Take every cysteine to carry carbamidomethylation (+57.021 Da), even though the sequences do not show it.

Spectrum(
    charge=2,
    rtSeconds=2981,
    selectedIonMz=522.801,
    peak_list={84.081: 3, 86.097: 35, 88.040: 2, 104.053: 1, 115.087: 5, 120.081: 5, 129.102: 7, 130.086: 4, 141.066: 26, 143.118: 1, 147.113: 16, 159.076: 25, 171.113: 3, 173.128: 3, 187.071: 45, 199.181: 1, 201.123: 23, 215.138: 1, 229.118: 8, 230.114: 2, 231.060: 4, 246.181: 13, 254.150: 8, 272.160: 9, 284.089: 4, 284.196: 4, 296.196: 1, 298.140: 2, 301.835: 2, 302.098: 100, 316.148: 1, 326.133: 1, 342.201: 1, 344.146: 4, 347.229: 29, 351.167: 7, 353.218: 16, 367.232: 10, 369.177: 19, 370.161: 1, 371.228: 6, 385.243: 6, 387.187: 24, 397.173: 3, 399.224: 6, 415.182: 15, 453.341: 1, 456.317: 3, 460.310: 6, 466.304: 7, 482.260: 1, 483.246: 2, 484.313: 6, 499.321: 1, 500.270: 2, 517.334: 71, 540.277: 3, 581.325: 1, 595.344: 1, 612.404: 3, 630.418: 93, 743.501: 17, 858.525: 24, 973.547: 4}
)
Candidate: ADDIIGITVK
Match confidence: secure
Molecular formula: C46H81N11O16
Share of listed intensity explained: 83%
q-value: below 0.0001
Taxon: Sordaria macrospora
Precursor neutral mass: 1043.587 Da
Order not shown by the fragments: none
Labelled peaks:
| m/z | ion |
|---|---|
| 84.081 | imm K-NH3 |
| 86.097 | imm L/I |
| 88.040 | imm D |
| 129.102 | y_1-H2O+ |
| 130.086 | y_1-NH3+ |
| 143.118 | IG-CO internal |
| 147.113 | y_1+ |
| 159.076 | a_2+ |
| 171.113 | IG internal |
| 173.128 | TV-CO internal |
| 187.071 | b_2+ |
| 201.123 | TV internal |
| 215.138 | IT internal |
| 229.118 | DI internal |
| 231.060 | DD internal |
| 246.181 | y_2+ |
| 254.150 | GIT-H2O internal |
| 272.160 | GIT internal |
| 284.089 | b_3-H2O+ |
| 284.196 | IIG internal |
| 302.098 | b_3+ |
| 342.201 | DII internal |
| 344.146 | DDI internal |
| 347.229 | y_3+ |
| 371.228 | GITV internal |
| 385.243 | IGIT internal |
| 387.187 | a_4+ |
| 397.173 | b_4-H2O+ |
| 399.224 | DIIG internal |
| 415.182 | b_4+ |
| 460.310 | y_4+ |
| 499.321 | y_5-H2O+ |
| 517.334 | y_5+ |
| 612.404 | y_6-H2O+ |
| 630.418 | y_6+ |
| 743.501 | y_7+ |
| 858.525 | y_8+ |
| 973.547 | y_9+ |

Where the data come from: Species: Sordaria macrospora. Enzyme: trypsin.